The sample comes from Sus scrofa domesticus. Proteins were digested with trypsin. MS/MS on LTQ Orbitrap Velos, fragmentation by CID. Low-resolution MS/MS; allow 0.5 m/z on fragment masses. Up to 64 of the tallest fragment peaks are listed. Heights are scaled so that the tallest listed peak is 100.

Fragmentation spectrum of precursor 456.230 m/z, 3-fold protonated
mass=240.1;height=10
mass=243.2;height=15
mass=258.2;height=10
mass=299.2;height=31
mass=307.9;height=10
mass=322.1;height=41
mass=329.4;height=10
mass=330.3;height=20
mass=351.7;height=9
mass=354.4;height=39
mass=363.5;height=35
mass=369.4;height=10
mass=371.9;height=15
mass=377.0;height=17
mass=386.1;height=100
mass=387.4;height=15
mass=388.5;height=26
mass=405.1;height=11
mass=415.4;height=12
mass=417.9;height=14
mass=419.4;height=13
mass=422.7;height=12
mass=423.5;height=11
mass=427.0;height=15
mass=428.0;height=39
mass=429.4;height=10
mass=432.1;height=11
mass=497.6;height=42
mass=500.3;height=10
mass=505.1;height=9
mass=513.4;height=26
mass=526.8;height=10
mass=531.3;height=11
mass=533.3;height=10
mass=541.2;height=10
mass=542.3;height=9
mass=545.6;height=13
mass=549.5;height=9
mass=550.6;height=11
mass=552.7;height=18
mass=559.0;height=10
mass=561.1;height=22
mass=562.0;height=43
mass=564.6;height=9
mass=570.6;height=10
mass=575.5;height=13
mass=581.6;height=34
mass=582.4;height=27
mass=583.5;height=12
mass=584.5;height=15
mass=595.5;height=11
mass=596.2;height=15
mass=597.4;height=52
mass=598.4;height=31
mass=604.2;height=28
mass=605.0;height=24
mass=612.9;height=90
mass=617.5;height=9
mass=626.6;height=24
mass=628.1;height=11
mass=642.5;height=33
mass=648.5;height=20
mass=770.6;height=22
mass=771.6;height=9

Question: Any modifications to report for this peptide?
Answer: Yes, report oxidation on M10.

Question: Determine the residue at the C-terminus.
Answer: R = arginine.

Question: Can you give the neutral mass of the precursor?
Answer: (m/z − 1.00728) × 3 = 1365.668 Da.

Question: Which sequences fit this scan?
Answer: AAKELEQFQM[+15.9949]R
Reliability: confident, 98%
Next best: none close

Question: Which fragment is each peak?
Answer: b6 2+ or y2 (322.1); y5 2+ (363.5); b7 2+ (386.1); y6 2+ (428.0); b5 (513.4); y4 (597.4); y9 2+ (612.9); b6 (642.5); y10 2+ (648.5); b7 (770.6); b7 13C (771.6)